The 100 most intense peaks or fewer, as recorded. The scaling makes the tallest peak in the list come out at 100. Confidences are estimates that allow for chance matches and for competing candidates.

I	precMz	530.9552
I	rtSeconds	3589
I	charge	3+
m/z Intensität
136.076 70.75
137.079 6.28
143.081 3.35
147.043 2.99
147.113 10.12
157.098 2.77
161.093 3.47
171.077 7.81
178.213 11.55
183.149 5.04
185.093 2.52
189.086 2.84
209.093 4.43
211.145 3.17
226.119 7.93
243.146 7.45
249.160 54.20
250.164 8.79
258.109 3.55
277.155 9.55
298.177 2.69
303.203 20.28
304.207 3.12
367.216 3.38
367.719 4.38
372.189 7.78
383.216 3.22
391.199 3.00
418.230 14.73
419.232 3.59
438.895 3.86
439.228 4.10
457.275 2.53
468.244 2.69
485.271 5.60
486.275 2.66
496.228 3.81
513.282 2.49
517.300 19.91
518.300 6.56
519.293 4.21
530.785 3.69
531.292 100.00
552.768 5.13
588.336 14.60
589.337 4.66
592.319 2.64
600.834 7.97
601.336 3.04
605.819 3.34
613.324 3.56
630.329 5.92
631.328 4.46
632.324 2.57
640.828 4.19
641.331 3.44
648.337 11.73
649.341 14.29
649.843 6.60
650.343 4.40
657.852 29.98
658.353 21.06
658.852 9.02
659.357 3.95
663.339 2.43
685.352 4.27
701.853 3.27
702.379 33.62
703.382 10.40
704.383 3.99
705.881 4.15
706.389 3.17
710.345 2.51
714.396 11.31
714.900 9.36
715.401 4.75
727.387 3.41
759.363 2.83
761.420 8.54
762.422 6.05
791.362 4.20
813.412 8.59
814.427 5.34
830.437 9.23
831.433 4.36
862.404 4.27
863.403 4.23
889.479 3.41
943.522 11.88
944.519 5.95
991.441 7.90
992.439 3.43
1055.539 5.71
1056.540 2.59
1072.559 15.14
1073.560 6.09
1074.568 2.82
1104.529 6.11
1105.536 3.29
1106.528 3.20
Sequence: YLNKEIQNAVN[Deamidated]GVK [near certain, 99%]
Chemical formula: C70H115N19O23
Error: +1.5 ppm
Explained intensity: 68%
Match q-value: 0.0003
Organism: Macaca mulatta
Measured neutral mass: 1589.844 Da
Residues whose order the peaks leave open: G12-V13
Labelled peaks: Y immonium (136.076); Y immonium iso1 (137.079); y1 (147.113); internal-GV (157.098); internal-NK (243.146); a2 (249.160); a2 iso1 (250.164); b2 (277.155); y3 (303.203); y3 iso1 (304.207); internal-NKE (372.189); b3 (391.199); y4 (418.230); y4 iso1 (419.232); internal-LNKE (485.271); internal-LNKE iso1 (486.275); y5 (517.300); y5 iso1 (518.300); b4 (519.293); y6 (588.336); y6 iso1 (589.337); y11-NH3 2+ (592.319); y11 2+ (600.834); y11 2+ iso1 (601.336); b5-H2O (630.329); b5-H2O iso1 (631.328); b5 (648.337); y12-NH3 2+ (649.341); y12-NH3 2+ iso1 (649.843); y12-NH3 2+ iso2 (650.343); y12 2+ (657.852); y12 2+ iso1 (658.353); y12 2+ iso2 (658.852); y12 2+ iso3 (659.357); y7-NH3 (685.352); y7 (702.379); y7 iso1 (703.382); y7 iso2 (704.383); y13-NH3 2+ (705.881); y13-NH3 2+ iso1 (706.389); y13 2+ (714.396); y13 2+ iso1 (714.900); y13 2+ iso2 (715.401); b6 (761.420); b6 iso1 (762.422); y8-NH3 (813.412); y8 (830.437); y8 iso1 (831.433); b7 (889.479); y9 (943.522); y9 iso1 (944.519); y10-NH3 (1055.539); y10-NH3 iso1 (1056.540); y10 (1072.559); y10 iso1 (1073.560); y10 iso2 (1074.568)

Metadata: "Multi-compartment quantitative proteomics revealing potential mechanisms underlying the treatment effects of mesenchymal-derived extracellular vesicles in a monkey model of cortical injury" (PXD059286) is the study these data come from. The sample under study is from Macaca mulatta. Sample conditions: material: depleted plasma; health: cortical injury of primary motor cortex; time: 14 days after injury (before second infusion). For digestion, trypsin was used. Instrument = Orbitrap Fusion Lumos; fragmentation = HCD.